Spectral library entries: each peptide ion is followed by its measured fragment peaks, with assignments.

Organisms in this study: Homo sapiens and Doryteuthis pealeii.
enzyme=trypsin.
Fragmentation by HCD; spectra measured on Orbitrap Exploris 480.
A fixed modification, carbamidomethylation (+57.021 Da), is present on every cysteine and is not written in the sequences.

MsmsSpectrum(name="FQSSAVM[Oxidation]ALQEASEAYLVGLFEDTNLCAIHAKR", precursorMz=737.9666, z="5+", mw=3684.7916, mass=[258.1080, 259.1060, 272.1568, 276.1331, 277.1176, 288.1177, 331.2072, 371.1912, 374.2496, 384.1726, 399.1491, 405.1773, 419.6910, 457.2874, 511.3078, 521.2344, 529.2245, 563.2502, 592.3186, 602.2966, 604.7835, 613.3760, 620.3027, 624.3916, 640.3031, 649.8324, 675.3124, 695.4313, 705.8510, 712.4431, 714.3522, 732.0176, 739.8339, 740.0873, 767.3363, 769.8860, 787.8873, 794.3613, 838.3709, 843.9892, 844.4155, 844.9362, 855.4616, 869.9059, 872.9391, 882.5502, 922.4741, 933.4250, 951.4573, 952.4565, 963.9415, 968.5446, 979.0130, 1019.8843, 1060.5548, 1082.5885, 1172.6760, 1173.6823, 1183.6321, 1298.6648, 1427.7008, 1694.4606, 2922.2075, 3324.2722], rel_int=[216, 113, 85, 299, 121, 138, 87, 121, 170, 425, 83, 91, 238, 227, 389, 91, 89, 90, 181, 93, 126, 216, 258, 170, 131, 285, 154, 153, 107, 193, 334, 143, 139, 105, 155, 89, 822, 83, 345, 157, 315, 111, 371, 105, 999, 220, 425, 98, 144, 151, 86, 194, 173, 84, 135, 147, 99, 134, 200, 155, 129, 89, 171, 92], label=["internal-QE", "b(2)-NH3", "", "b(2)", "internal-FE", "internal-EAS", "", "internal-LQE", "y(3)", "", "", "internal-SAVM[Oxidation]", "", "", "y(4)", "b(5)", "", "", "y(10)++", "b(6)-H2O", "", "", "b(6)", "y(5)", "", "y(11)++", "", "y(6)", "", "", "y(12)++", "", "", "", "b(7)", "", "y(13)++", "", "b(8)", "", "", "", "y(7)", "", "y(15)++", "", "y(16)++", "", "b(9)", "b(9) 13C", "", "y(8)", "y(17)++", "", "y(18)++", "y(9)", "", "", "y(10)", "y(11)", "y(12)", "", "", ""])
Estimated probability: 99%

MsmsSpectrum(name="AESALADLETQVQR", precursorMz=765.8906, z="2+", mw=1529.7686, mass=[155.0811, 155.1176, 157.1332, 159.0761, 173.0917, 174.0545, 175.1186, 183.1123, 185.1279, 199.0708, 200.1389, 201.0866, 216.0974, 226.1179, 228.1337, 230.1130, 244.1282, 249.1593, 254.1494, 262.1504, 270.1078, 272.1596, 288.1184, 298.1025, 300.1549, 303.1770, 313.1501, 325.1863, 341.1447, 341.2172, 343.1967, 359.1555, 383.1920, 390.2085, 402.2450, 427.2185, 444.2448, 454.2297, 472.2396, 485.2717, 503.2925, 530.3040, 586.3292, 631.3507, 650.3277, 658.3054, 749.3937, 760.3933, 813.3852, 873.4767, 896.4586, 960.4591, 971.4773, 988.5034, 1041.5278, 1059.5406, 1114.5323, 1172.6245, 1201.5583, 1243.6593, 1288.5934, 1330.6926, 1352.5909, 1518.7030], rel_int=[48, 85, 59, 62, 171, 100, 210, 89, 69, 39, 501, 293, 37, 38, 178, 43, 40, 34, 37, 75, 260, 108, 170, 34, 51, 93, 49, 53, 273, 61, 55, 158, 35, 93, 74, 35, 75, 48, 64, 35, 101, 80, 90, 263, 75, 36, 134, 332, 83, 407, 77, 57, 40, 674, 40, 999, 41, 345, 54, 79, 75, 133, 35, 35], label=["", "", "internal-AL-CO", "internal-SA", "a(2)", "", "y(1)", "", "internal-AL", "", "internal-QV-CO", "b(2)", "", "", "internal-QV", "internal-TQ", "", "", "internal-SAL-H2O", "", "b(3)-H2O", "internal-SAL", "b(3)", "", "internal-LAD", "y(2)", "", "", "b(4)-H2O", "", "internal-SALA", "b(4)", "", "", "y(3)", "", "a(5)", "b(5)-H2O", "b(5)", "", "", "y(4)", "", "y(5)", "", "b(7)", "", "y(6)", "", "y(7)", "", "", "y(8)-NH3", "y(8)", "y(9)-H2O", "y(9)", "", "y(10)", "", "y(11)", "", "y(12)", "", ""])
Estimated probability: 99%

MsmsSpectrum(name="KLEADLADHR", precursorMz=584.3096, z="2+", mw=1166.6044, mass=[127.0868, 129.1021, 136.0757, 141.0658, 155.0812, 157.0969, 158.0922, 159.0761, 159.1127, 167.0815, 173.0919, 175.1186, 185.0554, 185.0918, 186.1238, 195.1129, 197.1644, 201.0874, 209.1391, 213.0870, 213.1235, 214.1910, 224.1755, 225.1597, 226.1189, 237.1352, 242.1863, 252.1444, 294.1677, 295.1516, 312.1775, 312.2014, 353.2172, 354.2009, 360.1980, 371.2291, 427.2042, 440.2218, 468.7335, 498.2427, 503.3284, 508.2975, 520.2621, 557.2924, 575.3002, 575.7939, 588.3094, 611.3259, 631.4290, 670.3762, 712.3215, 726.3500, 758.4114, 774.8782, 797.3888, 834.4307, 838.4341, 856.4384, 905.4664, 908.4221, 926.4308, 1015.4344, 1021.5048, 1039.5164], rel_int=[21, 999, 54, 36, 43, 24, 33, 33, 22, 26, 23, 290, 32, 26, 33, 20, 88, 30, 29, 24, 20, 32, 36, 28, 29, 20, 80, 20, 24, 34, 858, 21, 44, 22, 21, 36, 24, 19, 37, 37, 28, 20, 30, 36, 34, 36, 19, 132, 19, 23, 19, 108, 21, 20, 171, 21, 20, 145, 27, 48, 409, 23, 19, 280], label=["", "", "", "", "", "", "y(1)-NH3", "", "", "", "internal-EA-CO", "y(1)", "", "", "", "", "", "internal-EA", "", "", "", "a(2)", "b(2)-H2O", "b(2)-NH3", "", "", "b(2)", "", "y(2)-H2O", "y(2)-NH3", "y(2)", "", "b(3)-H2O", "b(3)-NH3", "", "b(3)", "y(3)", "", "", "y(4)", "", "", "y(9)++", "b(5)", "p-H2O++", "p-NH3++", "", "y(5)", "", "b(6)", "", "y(6)", "", "", "y(7)", "", "b(8)-H2O", "b(8)", "", "y(8)-H2O", "y(8)", "", "y(9)-H2O", "y(9)"])
Estimated probability: 99%

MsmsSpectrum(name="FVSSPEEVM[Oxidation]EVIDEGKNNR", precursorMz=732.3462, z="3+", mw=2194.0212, mass=[170.0922, 175.1187, 181.0606, 185.1645, 186.1233, 197.1279, 198.0870, 199.1803, 200.1394, 201.1232, 212.1024, 213.1596, 215.1388, 219.1489, 223.1071, 226.0819, 227.1026, 228.1338, 240.1342, 243.1084, 244.0927, 247.1438, 262.0853, 288.2028, 327.2026, 339.1656, 355.1245, 356.1459, 356.1917, 417.2454, 443.2608, 455.2150, 518.2674, 588.3192, 592.2819, 602.3614, 631.3518, 639.8604, 648.3751, 715.4453, 717.3638, 725.6922, 744.4348, 791.8962, 828.5285, 832.3895, 855.9153, 875.9734, 887.9138, 888.5153, 891.5045, 942.9557, 945.4744, 956.5870, 975.4441, 1039.5179, 1044.5300, 1090.0541, 1104.6245, 1173.5891, 1207.6763, 1256.6211, 1295.7424, 1320.6240], rel_int=[128, 553, 238, 754, 195, 122, 148, 127, 121, 103, 185, 222, 103, 999, 130, 363, 152, 179, 132, 586, 130, 336, 158, 106, 107, 120, 142, 185, 310, 141, 113, 107, 661, 142, 114, 565, 596, 105, 279, 657, 221, 125, 307, 105, 368, 266, 189, 112, 350, 201, 329, 104, 307, 111, 118, 114, 190, 196, 118, 171, 101, 187, 346, 156], label=["", "y(1)", "", "", "", "", "", "", "", "", "", "", "", "a(2)", "", "", "", "", "", "", "", "b(2)", "", "", "", "", "", "internal-PEE", "", "", "", "internal-PEEV", "b(5)", "y(5)", "", "", "", "", "", "", "y(6)", "", "", "", "", "y(7)", "y(15)-CH4SO++", "", "y(15)++", "", "", "", "y(8)", "", "", "", "y(9)", "", "", "y(10)", "", "y(11)-CH4SO", "", "y(11)"])
Estimated probability: 99%

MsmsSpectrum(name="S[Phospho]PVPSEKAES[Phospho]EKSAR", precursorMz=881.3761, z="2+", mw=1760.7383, mass=[167.0811, 175.1189, 185.0918, 217.0813, 220.1443, 230.1498, 238.1550, 246.1563, 248.1392, 265.0580, 266.1497, 288.1187, 314.1350, 333.1879, 364.1265, 389.1659, 442.2292, 461.2843, 488.2461, 586.2825, 590.3263, 607.2925, 641.8224, 650.8279, 659.3466, 659.8350, 684.3675, 690.8110, 691.3040, 699.8163, 700.3068, 700.3785, 700.8721, 748.8884, 749.3992, 757.3212, 765.3903, 771.4013, 774.3931, 783.3989, 788.3912, 792.4042, 797.8748, 823.3823, 832.3875, 841.3938, 848.1120, 848.4431, 848.7766, 859.4265, 872.3584, 875.4317, 957.4066, 979.0263, 986.5253, 987.5214, 1013.5355, 1085.5022, 1203.5999, 1282.6389, 1300.6478, 1318.6567, 1380.6128, 1398.6216], rel_int=[27, 62, 21, 31, 96, 20, 36, 20, 35, 23, 242, 20, 25, 52, 141, 27, 51, 42, 20, 20, 46, 24, 95, 745, 38, 48, 46, 55, 37, 361, 167, 24, 44, 146, 76, 27, 19, 37, 183, 892, 43, 136, 64, 203, 999, 25, 35, 64, 49, 83, 35, 18, 36, 48, 25, 51, 46, 24, 19, 42, 293, 21, 18, 137], label=["b(2)-H3PO4", "y(1)", "internal-PS", "internal-SE", "", "", "", "y(2)", "", "b(2)", "b(3)-H3PO4", "", "internal-PSE", "y(3)", "b(3)", "", "internal-PSEK", "y(4)", "", "", "y(5)", "", "", "y(12)-H3PO4++", "y(6)-H3PO4", "", "", "y(12)-H2O++", "y(12)-NH3++", "y(12)++", "", "", "", "y(14)-H3PO4++", "", "y(6)", "", "", "", "", "y(7)-H3PO4", "", "y(14)++", "", "p-H3PO4++", "", "", "", "", "y(8)-H3PO4", "", "", "y(8)", "", "", "y(9)-H3PO4", "", "y(9)", "y(11)-H3PO4", "", "y(12)-H3PO4", "", "y(12)-H2O", "y(12)"])
Estimated probability: 99%